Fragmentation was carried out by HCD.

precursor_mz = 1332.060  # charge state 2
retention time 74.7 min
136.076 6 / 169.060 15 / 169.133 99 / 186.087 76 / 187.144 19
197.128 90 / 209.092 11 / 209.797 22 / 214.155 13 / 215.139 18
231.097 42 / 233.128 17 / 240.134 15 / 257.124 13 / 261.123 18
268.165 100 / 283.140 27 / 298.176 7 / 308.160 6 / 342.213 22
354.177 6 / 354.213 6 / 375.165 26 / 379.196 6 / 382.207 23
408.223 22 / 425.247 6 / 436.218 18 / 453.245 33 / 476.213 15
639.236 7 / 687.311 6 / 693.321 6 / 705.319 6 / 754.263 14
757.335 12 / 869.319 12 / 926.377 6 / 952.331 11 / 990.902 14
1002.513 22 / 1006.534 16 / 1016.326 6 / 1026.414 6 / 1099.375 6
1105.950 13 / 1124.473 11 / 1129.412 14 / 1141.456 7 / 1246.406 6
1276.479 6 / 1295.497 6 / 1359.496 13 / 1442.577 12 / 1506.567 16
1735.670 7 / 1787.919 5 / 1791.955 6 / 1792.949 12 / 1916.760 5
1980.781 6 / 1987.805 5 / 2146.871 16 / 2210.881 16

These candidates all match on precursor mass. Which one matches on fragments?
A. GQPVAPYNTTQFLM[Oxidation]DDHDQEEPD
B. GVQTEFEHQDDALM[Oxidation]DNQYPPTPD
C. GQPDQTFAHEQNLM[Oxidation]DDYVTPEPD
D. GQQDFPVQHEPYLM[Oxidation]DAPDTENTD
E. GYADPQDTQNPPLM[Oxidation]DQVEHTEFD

A; GQPVAPYNTTQFLM[Oxidation]DDHDQEEPD. The counts of b and y ions that match are 14 for A, 1 for B, 3 for C, 1 for D and 0 for E.

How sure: 0.99
Assigned peaks:
268.165 int. PVA
186.087 b2
231.097 y2
453.245 b5
283.140 b3
375.165 int. PYN
382.207 b4
436.218 b5-17
2210.881 y18
1506.567 y12
2146.871 y18-64
476.213 int. PYNT
169.060 b2-17
1105.950 y18^2
1359.496 y11
869.319 y7
1141.456 y19^2
1735.670 y14
354.213 a4
1295.497 y11-64
136.076 immonium Y
705.319 int. PYNTTQ
1246.406 y10
1099.375 y9
425.247 a5